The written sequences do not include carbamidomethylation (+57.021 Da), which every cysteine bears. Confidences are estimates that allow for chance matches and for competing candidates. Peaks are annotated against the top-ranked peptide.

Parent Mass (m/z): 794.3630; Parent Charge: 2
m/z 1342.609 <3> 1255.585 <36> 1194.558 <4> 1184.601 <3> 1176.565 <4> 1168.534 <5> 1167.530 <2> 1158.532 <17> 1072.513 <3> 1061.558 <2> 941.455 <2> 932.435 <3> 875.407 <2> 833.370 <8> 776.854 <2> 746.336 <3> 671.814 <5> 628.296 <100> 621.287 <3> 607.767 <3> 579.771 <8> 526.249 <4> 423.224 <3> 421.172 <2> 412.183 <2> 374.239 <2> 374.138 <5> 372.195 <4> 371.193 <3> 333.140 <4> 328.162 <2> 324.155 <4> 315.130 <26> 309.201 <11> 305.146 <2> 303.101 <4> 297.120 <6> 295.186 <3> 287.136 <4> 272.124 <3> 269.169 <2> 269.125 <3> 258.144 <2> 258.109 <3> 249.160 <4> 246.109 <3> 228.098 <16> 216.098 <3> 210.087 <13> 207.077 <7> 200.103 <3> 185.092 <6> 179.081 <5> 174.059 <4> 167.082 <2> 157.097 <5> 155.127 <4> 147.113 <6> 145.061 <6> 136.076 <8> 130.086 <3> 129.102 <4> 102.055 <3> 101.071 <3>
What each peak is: 147.113 (y1) | 526.249 (y4) | 746.336 (y6) | 833.370 (y7) | 932.435 (y8) | 1158.532 (y10) | 579.771 (y10^2) | 1255.585 (y11) | 628.296 (y11^2) | 1342.609 (y12) | 671.814 (y12^2) | 145.061 (b1) | 246.109 (b2) | 333.140 (b3) | 129.102 (y1-18) | 130.086 (y1-17) | 258.144 (y2-18) | 228.098 (b2-18) | 315.130 (b3-18) | 412.183 (b4-18) | 305.146 (a3) | 157.097 (internal-SP-28) | 167.082 (internal-SP-18) | 185.092 (internal-SP) | 324.155 (internal-PPE) | 423.224 (internal-PPEV) | 102.055 (Imm-E) | 136.076 (Imm-Y)
Likeliest peptide: [+43.0058]-TTSPPEVSGYSYEK
Certainty: 0.99
Other candidates: none close
Monoisotopic mass: 1586.7100 Da | Explained intensity: 68% | Cleavages seen: 9 of 13 | Protein: Microtubule-associated protein 1B (MAP1B, P46821) | Location: 1963-1976 | Taxon: Homo sapiens

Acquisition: The sample was prepared from Homo sapiens. The sample: material: cells; strain: 143B.TK- and its rho0 derivative (mixed); method: SILAC labelling, Q Exactive; silac mix: rho0 cells versus parental 143B.TK- cells. Digestion was done with trypsin. Ion dissociation was performed by HCD.